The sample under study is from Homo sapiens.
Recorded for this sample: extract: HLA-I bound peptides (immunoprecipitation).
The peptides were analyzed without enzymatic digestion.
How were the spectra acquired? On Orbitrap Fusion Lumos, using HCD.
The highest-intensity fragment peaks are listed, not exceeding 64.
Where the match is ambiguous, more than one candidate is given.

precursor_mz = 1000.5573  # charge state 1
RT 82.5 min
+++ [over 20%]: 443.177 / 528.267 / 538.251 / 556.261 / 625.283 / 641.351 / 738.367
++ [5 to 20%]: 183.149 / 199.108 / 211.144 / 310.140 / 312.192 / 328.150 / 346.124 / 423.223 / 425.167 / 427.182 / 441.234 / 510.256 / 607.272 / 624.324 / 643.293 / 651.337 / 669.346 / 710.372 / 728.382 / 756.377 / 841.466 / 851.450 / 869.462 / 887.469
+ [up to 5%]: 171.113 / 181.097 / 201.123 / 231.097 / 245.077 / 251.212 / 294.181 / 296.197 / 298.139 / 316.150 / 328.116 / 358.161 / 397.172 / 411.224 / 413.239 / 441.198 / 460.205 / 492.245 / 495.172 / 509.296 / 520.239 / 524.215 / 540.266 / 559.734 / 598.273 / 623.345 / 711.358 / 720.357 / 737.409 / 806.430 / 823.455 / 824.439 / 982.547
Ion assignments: 183.15 [a2]; 211.14 [b2]; 298.14 [DIS-H2O internal]; 310.14 [PTE-H2O internal]; 312.19 [b3]; 316.15 [DIS internal]; 328.12 [TED-H2O internal]; 328.15 [PTE internal]; 346.12 [TED internal]; 358.16 [EDI internal]; 413.24 [a4]; 423.22 [b4-H2O]; 441.23 [b4]; 443.18 [PTED internal]; 528.27 [a5]; 538.25 [b5-H2O]; 556.26 [b5]; 641.35 [a6]; 643.29 [PTEDIS internal]; 651.34 [b6-H2O]; 669.35 [b6]; 728.38 [a7]; 738.37 [b7-H2O]; 756.38 [b7]; 841.47 [a8]; 851.45 [b8-H2O]; 869.46 [b8]; 887.47 [y8]; 982.55 [p-H2O]
Best candidate: LPTEDISLL (0.99)
PTMs: none
Precursor mass error: +1.2 ppm
Share of listed intensity explained: 76%
Protein match: Excitatory amino acid transporter 2 (SLC1A2, P43004)
Taxon: Homo sapiens
Precursor neutral mass: 999.550 Da
Order not shown by the fragments: none